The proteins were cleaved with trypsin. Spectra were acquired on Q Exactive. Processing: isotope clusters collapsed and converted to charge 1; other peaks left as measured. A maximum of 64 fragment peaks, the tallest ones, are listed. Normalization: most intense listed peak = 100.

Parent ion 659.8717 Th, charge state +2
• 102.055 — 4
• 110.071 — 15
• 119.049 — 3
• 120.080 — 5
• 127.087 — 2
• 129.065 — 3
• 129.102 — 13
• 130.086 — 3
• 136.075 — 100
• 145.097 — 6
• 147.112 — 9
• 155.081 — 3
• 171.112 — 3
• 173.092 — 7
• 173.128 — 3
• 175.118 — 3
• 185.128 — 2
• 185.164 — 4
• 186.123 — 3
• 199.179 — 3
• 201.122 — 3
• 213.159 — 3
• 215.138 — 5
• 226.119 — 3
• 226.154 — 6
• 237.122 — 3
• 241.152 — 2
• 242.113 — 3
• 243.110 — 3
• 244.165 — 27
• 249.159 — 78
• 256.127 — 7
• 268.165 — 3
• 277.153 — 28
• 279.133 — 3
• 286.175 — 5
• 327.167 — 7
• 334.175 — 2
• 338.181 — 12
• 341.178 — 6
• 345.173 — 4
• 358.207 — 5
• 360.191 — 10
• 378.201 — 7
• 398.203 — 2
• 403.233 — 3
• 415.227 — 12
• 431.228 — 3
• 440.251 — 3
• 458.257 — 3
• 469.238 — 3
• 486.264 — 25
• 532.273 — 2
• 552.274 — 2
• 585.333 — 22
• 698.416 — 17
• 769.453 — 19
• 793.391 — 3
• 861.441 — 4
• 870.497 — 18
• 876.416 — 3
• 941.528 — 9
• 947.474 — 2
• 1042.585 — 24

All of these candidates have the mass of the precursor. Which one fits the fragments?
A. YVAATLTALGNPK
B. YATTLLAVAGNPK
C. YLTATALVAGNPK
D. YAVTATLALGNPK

Option C, YLTATALVAGNPK.

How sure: 99%
Interpreted peaks: 129.07 is internal-AG, 129.10 is y1-H2O+, 130.09 is y1-NH3+, 136.08 is imm. Y, 145.10 is internal-TA-CO, 147.11 is y1+, 155.08 is internal-TA-H2O, 171.11 is internal-VA, 173.09 is internal-TA, 185.13 is internal-AL, 185.16 is internal-LV-CO, 213.16 is internal-LV, 215.14 is internal-LT, 226.15 is y2-H2O+, 244.17 is y2+, 249.16 is a2+, 268.17 is internal-LTA-H2O, 277.15 is b2+, 286.18 is internal-LTA, 341.18 is y3-NH3+, 345.17 is internal-TATA, 358.21 is y3+, 360.19 is b3-H2O+, 378.20 is b3+, 398.20 is y4-NH3+, 415.23 is y4+, 431.23 is b4-H2O+, 469.24 is y5-NH3+, 486.26 is y5+, 532.27 is b5-H2O+, 585.33 is y6+, 698.42 is y7+, 769.45 is y8+, 870.50 is y9+, 941.53 is y10+, 1042.59 is y11+